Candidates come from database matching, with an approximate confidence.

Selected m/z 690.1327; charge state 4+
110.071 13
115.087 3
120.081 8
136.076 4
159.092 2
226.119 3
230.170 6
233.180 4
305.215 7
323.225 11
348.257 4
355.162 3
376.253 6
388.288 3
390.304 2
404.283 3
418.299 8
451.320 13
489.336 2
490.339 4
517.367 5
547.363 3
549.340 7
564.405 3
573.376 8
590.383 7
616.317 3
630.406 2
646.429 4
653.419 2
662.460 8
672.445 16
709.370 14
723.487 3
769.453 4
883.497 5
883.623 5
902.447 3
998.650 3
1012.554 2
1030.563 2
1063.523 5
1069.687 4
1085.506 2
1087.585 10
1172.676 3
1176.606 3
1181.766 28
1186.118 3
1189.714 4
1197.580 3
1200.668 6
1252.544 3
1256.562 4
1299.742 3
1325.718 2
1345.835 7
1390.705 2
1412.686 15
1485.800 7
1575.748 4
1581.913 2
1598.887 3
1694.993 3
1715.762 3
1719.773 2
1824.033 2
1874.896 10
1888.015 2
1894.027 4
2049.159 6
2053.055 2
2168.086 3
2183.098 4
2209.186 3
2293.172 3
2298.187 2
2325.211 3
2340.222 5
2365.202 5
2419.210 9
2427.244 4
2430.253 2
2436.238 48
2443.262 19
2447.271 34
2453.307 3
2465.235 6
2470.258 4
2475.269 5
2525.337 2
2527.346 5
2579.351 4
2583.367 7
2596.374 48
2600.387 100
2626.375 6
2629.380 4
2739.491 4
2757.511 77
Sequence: (tmtpro)-LMC(cam)PQEIVDYIADK(tmtpro)K(tmtpro) plus a sodium ion in place of a proton (+21.982 Da), site not determined (confidence 90%)
Organism: Rattus norvegicus
Observed mass: 2756.502 Da
Assigned peaks:
451.320: y1
883.623: y2
998.650: y3
1069.687: y4
1345.835: y6
1581.913: y8
1694.993: y9
1824.033: y10
2049.159: y12
2209.186: y13
2340.222: y14
418.299: b1
549.340: b2
709.370: b3
1063.523: b6
1176.606: b7
1412.686: b9
1575.748: b10
1874.896: b13
390.304: a1
2757.511: prec
136.076: imm(Y)
305.215: whole tag

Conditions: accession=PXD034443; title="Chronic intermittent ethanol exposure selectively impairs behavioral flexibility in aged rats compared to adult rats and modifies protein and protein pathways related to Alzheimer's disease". The origin of the sample is Rattus norvegicus. Conditions of this sample: material: hippocampus; time: young adult (8 weeks old at start); tmt mix: ethanol gavage and water gavage rats; fraction: 12. Peptides were generated by digestion with trypsin. MS/MS acquired on Q Exactive HF.